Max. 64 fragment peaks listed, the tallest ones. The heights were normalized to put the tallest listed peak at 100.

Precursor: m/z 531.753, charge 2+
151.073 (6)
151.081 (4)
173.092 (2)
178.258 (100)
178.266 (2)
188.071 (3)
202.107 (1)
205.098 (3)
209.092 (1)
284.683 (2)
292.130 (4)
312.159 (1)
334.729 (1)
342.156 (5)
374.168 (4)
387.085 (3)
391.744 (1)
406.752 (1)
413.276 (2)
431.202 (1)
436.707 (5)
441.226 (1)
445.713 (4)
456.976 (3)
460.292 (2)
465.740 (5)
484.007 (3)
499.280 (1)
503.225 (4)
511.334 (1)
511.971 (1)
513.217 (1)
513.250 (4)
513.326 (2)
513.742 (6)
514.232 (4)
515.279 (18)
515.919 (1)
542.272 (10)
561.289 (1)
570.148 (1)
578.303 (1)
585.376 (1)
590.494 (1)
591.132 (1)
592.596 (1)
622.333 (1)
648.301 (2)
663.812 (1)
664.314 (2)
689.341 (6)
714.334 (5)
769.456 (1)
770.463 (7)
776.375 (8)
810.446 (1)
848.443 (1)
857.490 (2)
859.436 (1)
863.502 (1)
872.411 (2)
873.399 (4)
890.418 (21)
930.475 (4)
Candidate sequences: {"TANSFTVHW": "firm"}
Chemical formula: C49H67N13O14
Matched intensity: 24%
Bond coverage: 7 of 8
Protein: Fibronectin (FN1, P02751)
Protein's organism: Homo sapiens
Observed mass: 1061.491 Da
Residues the ladder does not order: T1-A2
Fragment assignments: b2 = 173.092, y1 = 205.098, y2 = 342.156, b4 = 374.168, y7-H2O(2+) = 436.707, y3 = 441.226, y7(2+) = 445.713, b5-H2O = 503.225, y4 = 542.272, y5 = 689.341, y6 = 776.375, y7-H2O = 872.411, y7 = 890.418

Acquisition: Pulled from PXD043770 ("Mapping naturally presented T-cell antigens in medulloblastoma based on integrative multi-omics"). Taxonomy: Homo sapiens. Sample details: material: brain tumor tissue; clinical group: medulloblastoma; extract: HLA class I immunoprecipitation (W6/32). The experiment did not involve protease digestion of the sample. Fragmentation was carried out by CID, with Orbitrap Fusion Lumos as the instrument.